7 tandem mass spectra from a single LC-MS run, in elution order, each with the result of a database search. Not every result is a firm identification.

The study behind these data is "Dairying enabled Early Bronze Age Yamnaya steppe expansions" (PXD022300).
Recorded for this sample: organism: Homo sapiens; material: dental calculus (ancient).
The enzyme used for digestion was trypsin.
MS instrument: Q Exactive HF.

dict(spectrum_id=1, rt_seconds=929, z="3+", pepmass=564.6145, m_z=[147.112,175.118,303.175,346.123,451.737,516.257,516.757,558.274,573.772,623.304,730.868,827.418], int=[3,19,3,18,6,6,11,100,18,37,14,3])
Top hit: ETSKVDEEREELAR as its M+1 isotope
Confidence: 90%
Formula: C68H115N21O29; Cleavages seen: 6 of 13; Residues whose order the peaks leave open: E1-T2, S3-K4, E8-A13
Identified fragments: {"y1": 175.118, "y7 2+": 451.737, "y8 2+": 516.257, "y8 2+ isotope": 516.757, "p-H2O 3+": 558.274, "y9 2+": 573.772, "y10 2+": 623.304, "y12 2+": 730.868}

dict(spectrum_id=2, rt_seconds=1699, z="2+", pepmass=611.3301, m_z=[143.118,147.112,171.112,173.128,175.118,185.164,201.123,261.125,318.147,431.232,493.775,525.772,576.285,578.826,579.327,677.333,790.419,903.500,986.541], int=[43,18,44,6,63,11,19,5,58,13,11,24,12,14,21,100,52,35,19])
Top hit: AVM(ox)LITHYTR as its M+1 isotope
Confidence: 99%
Formula: C54H89N15O15S; Cleavages seen: 6 of 9; Residues whose order the peaks leave open: A1-V2, H7-T9
Identified fragments: {"a2": 143.118, "b2": 171.112, "y1": 175.118, "int M(ox)L": 261.125, "b3": 318.147, "b4": 431.232, "y8-CH4SO 2+": 493.775, "y8 2+": 525.772, "y4": 576.285, "p-CH4SO 2+": 578.826, "p-CH4SO 2+ isotope": 579.327, "y5": 677.333, "y6": 790.419, "y7": 903.500, "y8-CH4SO": 986.541}

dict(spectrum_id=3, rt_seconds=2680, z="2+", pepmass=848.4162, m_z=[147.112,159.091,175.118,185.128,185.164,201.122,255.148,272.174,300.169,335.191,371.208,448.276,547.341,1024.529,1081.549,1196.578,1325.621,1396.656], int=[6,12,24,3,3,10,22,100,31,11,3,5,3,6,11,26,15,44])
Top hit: WIAEN(deam)GGEAGYVITSK
Confidence: 99%
Formula: C76H114N18O26; Cleavages seen: 9 of 15; Residues whose order the peaks leave open: W1-I2, G7-Y11, T14-S15
Identified fragments: {"y1": 147.112, "W immonium": 159.091, "int IA": 185.128, "a2": 272.174, "b2": 300.169, "y3": 335.191, "b3": 371.208, "y4": 448.276, "y5": 547.341, "y10": 1024.529, "y11": 1081.549, "y12": 1196.578, "y13": 1325.621, "y14": 1396.656}

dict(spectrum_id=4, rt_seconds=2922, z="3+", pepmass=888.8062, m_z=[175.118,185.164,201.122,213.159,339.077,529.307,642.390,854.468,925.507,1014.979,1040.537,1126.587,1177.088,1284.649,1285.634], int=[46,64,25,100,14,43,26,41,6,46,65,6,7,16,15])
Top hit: VLVTGN(deam)PANTNALIASSNAPDIPKER as its M+1 isotope
Confidence: 25%
Could also be: VLVTGN(deam)PANTN(deam)ALIASSNAPDIPKER (25%); VLVTGN(deam)PAN(deam)TNALIASSNAPDIPKER (20%); VLVTGNPANTNALIASSN(deam)APDIPKER as its M+1 isotope (15%)
Identified fragments, taking the likeliest candidate: {"y1": 175.118, "a2": 185.164, "int VT": 201.122, "b2": 213.159, "y4": 529.307, "y5": 642.390, "y7": 854.468, "y8": 925.507, "y10": 1126.587, "y12": 1284.649}

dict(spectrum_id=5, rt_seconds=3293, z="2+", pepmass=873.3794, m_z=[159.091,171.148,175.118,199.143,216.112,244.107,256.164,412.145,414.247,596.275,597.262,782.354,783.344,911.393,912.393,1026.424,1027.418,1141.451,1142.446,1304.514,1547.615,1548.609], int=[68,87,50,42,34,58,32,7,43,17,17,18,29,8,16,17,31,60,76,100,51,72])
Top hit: VVGWYDNEWGYSN(deam)R
Confidence: 70%
Could also be: VVGWYDN(deam)EWGYSNR (25%)
Identified fragments, taking the likeliest candidate: {"W immonium": 159.091, "a2": 171.148, "y1": 175.118, "b2": 199.143, "int GW-CO": 216.112, "int GW": 244.107, "b3": 256.164, "y5": 597.262, "y6": 783.344, "y8": 1026.424, "y9": 1141.451, "y9 isotope": 1142.446, "y10": 1304.514, "y12": 1547.615, "y12 isotope": 1548.609}

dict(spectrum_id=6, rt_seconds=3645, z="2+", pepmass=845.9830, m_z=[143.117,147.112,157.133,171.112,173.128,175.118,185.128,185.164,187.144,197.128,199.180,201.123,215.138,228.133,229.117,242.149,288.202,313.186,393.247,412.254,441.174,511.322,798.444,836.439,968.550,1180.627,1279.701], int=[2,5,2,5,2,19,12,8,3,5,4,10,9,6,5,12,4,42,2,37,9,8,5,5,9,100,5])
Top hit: ALQVVPN(deam)GLPEVVAQR
Confidence: 85%
Formula: C75H127N21O23; Cleavages seen: 7 of 15; Residues whose order the peaks leave open: A1-L2, P6-N7, G8-L9, P10-Q15
Identified fragments: {"int GL-CO": 143.117, "a2": 157.133, "int GL": 171.112, "y1": 175.118, "b2": 185.128, "int VP": 197.128, "int EV-CO": 201.123, "int QV": 228.133, "int EV": 229.117, "int LQ": 242.149, "b3": 313.186, "b4": 412.254, "b5": 511.322, "y7": 798.444, "y9": 968.550, "y11": 1180.627, "y12": 1279.701}

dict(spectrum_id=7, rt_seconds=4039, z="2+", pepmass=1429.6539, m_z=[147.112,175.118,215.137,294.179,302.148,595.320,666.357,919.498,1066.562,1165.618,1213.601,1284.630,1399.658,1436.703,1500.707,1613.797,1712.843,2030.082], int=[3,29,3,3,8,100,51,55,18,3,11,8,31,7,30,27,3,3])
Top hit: ELEGADGTEEDVLTN(deam)AM(ox)FPGVAPGFFK
Confidence: 90%
Formula: C127H188N28O45S; Cleavages seen: 12 of 26; Residues whose order the peaks leave open: E1-D11, P19-V21, P23-F25
Identified fragments: {"y1": 147.112, "a2": 215.137, "y2": 294.179, "int FPG": 302.148, "y5": 595.320, "y6": 666.357, "y9": 919.498, "y10": 1066.562, "y11": 1213.601, "y12": 1284.630, "y13": 1399.658, "y14-CH4SO": 1436.703, "y14": 1500.707, "y15": 1613.797, "y16": 1712.843}